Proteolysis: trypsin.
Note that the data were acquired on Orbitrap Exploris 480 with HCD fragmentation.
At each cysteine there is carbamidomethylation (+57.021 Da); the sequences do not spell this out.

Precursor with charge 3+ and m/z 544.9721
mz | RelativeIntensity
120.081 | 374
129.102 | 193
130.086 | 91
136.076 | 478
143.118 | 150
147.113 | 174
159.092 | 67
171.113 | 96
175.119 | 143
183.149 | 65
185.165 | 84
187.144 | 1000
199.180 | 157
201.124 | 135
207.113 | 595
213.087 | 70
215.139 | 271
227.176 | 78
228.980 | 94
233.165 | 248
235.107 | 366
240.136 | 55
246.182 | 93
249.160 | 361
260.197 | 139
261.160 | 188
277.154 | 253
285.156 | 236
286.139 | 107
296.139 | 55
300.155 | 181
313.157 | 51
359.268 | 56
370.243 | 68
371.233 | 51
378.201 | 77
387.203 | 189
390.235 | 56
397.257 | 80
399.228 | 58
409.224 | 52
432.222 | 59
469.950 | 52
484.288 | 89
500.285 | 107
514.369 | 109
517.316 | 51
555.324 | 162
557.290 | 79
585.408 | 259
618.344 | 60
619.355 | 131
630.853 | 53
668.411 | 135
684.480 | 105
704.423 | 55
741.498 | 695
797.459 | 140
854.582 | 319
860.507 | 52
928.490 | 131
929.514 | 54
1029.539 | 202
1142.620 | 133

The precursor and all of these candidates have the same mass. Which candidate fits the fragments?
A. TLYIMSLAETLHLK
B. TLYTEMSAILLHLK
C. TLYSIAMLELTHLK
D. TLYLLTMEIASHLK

D, which is TLYLLTMEIASHLK. The matched b and y ions number 6 for A, 5 for B, 5 for C and 13 for D.

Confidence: 99%
Peak annotations: 129.102 (y(1)-18), 130.086 (y(1)-17), 136.076 (imm Y), 147.113 (y(1)), 187.144 (a(2)), 215.139 (b(2)), 260.197 (y(2)), 378.201 (b(3)), 397.257 (y(3)), 399.228 (y(7)^2), 484.288 (y(4)), 555.324 (y(5)), 619.355 (y(11)-18^2), 668.411 (y(6)), 797.459 (y(7)), 928.490 (y(8)), 1029.539 (y(9)), 1142.620 (y(10))